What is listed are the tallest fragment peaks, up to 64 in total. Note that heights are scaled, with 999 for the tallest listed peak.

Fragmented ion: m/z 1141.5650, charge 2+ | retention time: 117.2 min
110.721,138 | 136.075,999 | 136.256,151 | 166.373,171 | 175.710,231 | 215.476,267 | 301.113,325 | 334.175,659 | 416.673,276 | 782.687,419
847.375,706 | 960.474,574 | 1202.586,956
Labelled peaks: 136.08 [immonium Y] | 334.18 [b3] | 847.38 [y7] | 960.47 [y8] | 1202.59 [y10]
Candidate sequences:
* LGYINENYIELLDVENNEK 60%

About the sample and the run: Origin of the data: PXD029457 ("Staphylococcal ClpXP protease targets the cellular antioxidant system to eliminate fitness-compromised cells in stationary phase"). The sample was taken from Staphylococcus aureus. Digestion of the proteins employed trypsin. Spectrometer: Orbitrap Fusion Lumos.